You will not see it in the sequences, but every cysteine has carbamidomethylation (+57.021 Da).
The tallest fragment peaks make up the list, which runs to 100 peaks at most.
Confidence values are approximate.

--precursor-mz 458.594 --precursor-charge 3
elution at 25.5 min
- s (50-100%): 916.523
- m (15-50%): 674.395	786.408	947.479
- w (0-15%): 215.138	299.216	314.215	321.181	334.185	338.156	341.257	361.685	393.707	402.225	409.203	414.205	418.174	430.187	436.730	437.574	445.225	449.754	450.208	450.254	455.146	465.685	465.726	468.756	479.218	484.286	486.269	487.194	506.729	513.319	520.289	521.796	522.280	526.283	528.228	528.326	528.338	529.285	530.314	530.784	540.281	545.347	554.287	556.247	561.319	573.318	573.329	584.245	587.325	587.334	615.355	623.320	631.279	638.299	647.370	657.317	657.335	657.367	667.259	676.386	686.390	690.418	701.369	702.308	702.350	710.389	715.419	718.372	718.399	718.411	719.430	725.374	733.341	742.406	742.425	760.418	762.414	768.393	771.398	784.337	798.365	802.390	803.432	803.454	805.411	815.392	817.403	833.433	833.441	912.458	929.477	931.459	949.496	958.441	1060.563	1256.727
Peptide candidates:
#1 SIIINDASGKQ(deam)VK (0.85)
#2 another sequence or form (0.15)
Mods: deamidation on Q11; Bond coverage: 6 of 12; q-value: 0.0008; Protein match: T9SS C-terminal target domain-containing protein (D1632_13480, A0A3M7L7M7); Location: 863-875; Protein's organism: Chryseobacterium nematophagum; Measured neutral mass: 1372.760 Da; Residues the ladder does not order: S1-I2, S8-K13
Peak labels:
947.479: y(9)
647.370: y(6)
530.784: y(10)++
833.433: y(8)
718.411: y(7)
587.325: y(11)++
1060.563: y(10)
465.726: y(9)-NH3++

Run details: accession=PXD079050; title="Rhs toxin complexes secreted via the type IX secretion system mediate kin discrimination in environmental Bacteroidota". Source species: Chryseobacterium nematophagum. The sample: material: culture supernatant (secreted proteins); genotype: wild type; time: overnight culture; extract: TCA precipitation. The proteins underwent trypsin digestion. Spectrometer: timsTOF HT.